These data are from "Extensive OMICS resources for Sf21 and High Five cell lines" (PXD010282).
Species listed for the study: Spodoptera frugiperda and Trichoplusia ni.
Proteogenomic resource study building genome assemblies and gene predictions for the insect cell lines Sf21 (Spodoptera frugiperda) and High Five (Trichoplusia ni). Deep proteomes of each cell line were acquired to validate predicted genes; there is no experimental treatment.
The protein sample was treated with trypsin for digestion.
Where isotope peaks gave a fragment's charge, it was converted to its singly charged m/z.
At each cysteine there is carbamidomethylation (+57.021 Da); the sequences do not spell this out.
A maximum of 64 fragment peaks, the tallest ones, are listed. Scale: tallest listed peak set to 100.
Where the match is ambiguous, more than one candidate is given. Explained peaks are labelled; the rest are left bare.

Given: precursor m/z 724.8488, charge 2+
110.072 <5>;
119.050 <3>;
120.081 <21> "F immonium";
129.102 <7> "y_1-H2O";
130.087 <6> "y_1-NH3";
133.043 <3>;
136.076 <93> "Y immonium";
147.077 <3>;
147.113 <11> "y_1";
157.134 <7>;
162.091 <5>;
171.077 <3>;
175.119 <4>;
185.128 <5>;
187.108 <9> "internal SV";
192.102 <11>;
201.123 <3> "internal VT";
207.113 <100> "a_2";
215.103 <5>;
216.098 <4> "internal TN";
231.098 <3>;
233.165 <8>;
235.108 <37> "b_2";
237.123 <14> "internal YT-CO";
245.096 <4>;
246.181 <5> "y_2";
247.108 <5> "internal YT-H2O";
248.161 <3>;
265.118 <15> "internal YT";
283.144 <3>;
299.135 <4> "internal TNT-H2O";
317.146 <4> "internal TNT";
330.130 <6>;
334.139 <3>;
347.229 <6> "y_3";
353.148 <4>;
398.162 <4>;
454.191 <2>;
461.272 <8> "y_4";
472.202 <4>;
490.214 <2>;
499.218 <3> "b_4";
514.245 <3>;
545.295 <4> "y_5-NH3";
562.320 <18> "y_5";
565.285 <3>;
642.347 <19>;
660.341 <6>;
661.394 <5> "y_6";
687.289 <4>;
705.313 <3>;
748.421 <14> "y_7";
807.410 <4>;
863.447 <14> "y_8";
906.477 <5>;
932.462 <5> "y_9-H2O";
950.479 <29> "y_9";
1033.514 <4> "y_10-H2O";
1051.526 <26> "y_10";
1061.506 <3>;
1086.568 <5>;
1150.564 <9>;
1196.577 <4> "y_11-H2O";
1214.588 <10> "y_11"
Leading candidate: SFYTSDSVTNTVK 0.99
Modified residues: none | Elemental formula: C63H97N15O24 | Monoisotopic mass: 1447.6831 Da | Explained intensity: 75% | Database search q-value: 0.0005 | Precursor neutral mass: 1447.683 Da | Residues the ladder does not order: S1-F2